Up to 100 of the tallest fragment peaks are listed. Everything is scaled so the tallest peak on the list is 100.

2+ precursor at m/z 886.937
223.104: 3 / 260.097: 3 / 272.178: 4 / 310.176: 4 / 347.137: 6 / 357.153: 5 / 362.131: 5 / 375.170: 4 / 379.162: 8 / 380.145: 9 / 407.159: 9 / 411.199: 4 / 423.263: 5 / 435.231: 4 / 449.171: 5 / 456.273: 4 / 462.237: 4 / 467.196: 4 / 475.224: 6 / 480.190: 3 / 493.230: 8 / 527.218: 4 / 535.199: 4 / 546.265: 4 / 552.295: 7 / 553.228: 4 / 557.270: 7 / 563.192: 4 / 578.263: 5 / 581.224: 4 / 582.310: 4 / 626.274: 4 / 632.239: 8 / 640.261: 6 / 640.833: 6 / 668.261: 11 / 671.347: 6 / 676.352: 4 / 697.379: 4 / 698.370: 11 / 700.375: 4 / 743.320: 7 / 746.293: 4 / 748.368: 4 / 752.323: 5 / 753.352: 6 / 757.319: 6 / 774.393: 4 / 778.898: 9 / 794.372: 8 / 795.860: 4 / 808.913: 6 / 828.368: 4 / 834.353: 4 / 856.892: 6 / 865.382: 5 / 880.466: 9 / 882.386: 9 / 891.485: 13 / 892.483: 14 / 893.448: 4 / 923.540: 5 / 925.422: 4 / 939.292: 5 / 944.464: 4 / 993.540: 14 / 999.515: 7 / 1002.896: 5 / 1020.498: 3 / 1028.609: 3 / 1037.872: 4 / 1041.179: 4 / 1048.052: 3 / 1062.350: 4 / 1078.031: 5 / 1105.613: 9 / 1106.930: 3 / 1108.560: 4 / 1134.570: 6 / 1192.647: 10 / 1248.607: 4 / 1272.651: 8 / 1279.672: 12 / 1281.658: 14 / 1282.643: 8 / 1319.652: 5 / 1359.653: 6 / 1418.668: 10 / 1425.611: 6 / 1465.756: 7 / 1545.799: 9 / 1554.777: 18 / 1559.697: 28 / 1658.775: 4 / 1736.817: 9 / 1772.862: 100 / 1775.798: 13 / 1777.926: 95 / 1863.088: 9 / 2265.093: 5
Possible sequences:
1) YGGESSSITPLEELYK [85%]
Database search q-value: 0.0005
Neutral mass: 1771.859 Da
Residues whose order the peaks leave open: Y1-G3, I8-T9, P10-E12, Y15-K16
Annotated peaks: y2 310.176; y3 423.263; y4 552.295; y7 891.485; y9 1105.613; y10 1192.647; y11 1279.672; y13++ 748.368; b4 407.159; b6 581.224; b7 668.261; b9 882.386; a4 379.162; a6 553.228; a7 640.261; prec 1772.862; y7 isotope 892.483

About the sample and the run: The sample derives from Homo sapiens. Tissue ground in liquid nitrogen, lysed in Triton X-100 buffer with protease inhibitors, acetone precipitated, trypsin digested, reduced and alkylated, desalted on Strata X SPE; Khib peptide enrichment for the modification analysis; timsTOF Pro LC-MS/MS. Digestion of the proteins employed trypsin. Spectra from timsTOF Pro. Fragment m/z values are singly charged equivalents where a charge could be assigned, and as recorded otherwise.